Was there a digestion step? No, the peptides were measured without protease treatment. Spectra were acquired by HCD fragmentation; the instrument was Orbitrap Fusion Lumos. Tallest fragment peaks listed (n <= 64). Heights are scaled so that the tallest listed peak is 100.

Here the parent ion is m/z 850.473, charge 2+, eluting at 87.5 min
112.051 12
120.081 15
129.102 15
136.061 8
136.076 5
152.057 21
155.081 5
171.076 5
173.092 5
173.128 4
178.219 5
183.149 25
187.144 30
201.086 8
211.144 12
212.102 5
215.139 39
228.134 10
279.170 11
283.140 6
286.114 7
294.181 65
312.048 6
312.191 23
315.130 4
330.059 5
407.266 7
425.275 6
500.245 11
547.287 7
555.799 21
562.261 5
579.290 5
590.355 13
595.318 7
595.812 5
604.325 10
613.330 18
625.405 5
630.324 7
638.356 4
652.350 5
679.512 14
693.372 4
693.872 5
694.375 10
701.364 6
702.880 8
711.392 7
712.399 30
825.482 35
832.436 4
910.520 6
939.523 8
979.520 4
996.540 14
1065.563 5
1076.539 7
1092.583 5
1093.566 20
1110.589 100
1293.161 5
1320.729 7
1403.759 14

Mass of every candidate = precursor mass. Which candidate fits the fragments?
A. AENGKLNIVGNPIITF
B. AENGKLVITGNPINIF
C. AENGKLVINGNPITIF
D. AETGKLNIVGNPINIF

C; AENGKLVINGNPITIF.

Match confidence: very strong
Annotated peaks:
* 279.170 = y_2
* 590.355 = y_5
* 201.086 = b_2
* 315.130 = b_3
* 500.245 = b_5
* 613.330 = b_6
* 712.399 = b_7
* 825.482 = b_8
* 939.523 = b_9
* 996.540 = b_10
* 1110.589 = b_11
* 555.799 = b_11++
* 604.325 = b_12++
* 1320.729 = b_13
* 711.392 = b_14++
* 595.318 = b_6-H2O
* 979.520 = b_10-NH3
* 1092.583 = b_11-H2O
* 1093.566 = b_11-NH3
* 547.287 = b_11-NH3++
* 595.812 = b_12-NH3++
* 652.350 = b_13-NH3++
* 1403.759 = b_14-H2O
* 702.880 = b_14-NH3++
* 173.092 = a_2
* 183.149 = internal PI-CO
* 187.144 = internal IT-CO
* 211.144 = internal PI
* 212.102 = internal NP
* 215.139 = internal IT
* 228.134 = internal IN
* 286.114 = internal NGN
* 294.181 = internal PIT-H2O
* 312.191 = internal PIT
* 425.275 = internal PITI
* 120.081 = imm F